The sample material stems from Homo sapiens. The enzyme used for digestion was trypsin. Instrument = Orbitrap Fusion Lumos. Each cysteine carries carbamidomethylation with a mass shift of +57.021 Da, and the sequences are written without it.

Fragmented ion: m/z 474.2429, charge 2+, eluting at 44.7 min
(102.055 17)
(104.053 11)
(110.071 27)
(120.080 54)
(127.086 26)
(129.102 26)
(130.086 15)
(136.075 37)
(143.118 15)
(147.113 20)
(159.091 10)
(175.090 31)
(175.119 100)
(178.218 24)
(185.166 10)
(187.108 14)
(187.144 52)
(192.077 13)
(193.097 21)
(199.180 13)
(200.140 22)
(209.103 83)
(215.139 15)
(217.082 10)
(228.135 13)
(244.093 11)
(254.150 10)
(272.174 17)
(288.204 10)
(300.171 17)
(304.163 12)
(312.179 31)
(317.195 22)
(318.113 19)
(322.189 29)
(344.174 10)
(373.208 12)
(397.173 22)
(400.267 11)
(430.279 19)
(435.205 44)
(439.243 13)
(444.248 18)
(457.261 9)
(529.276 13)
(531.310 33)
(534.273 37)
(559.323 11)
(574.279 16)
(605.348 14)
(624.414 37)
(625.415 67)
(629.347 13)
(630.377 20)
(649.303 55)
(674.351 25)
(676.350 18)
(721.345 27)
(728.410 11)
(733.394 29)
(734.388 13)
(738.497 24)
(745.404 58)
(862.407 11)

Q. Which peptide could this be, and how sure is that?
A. AMDVMKPR
Confidence in the match: 0.99

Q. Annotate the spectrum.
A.
  104.053 imm. M
  175.090 a2
  175.119 y1
  272.174 y2
  318.113 b3
  373.208 y6++
  400.267 y3
  531.310 y4
  630.377 y5
  745.404 y6

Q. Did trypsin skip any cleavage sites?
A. None present.

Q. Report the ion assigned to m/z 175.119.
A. That's y1 at m/z 175.119, in other words the last residue (R), charge 1+.

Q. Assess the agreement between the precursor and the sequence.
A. Calculated m/z 474.2437 implies an error of -1.7 ppm.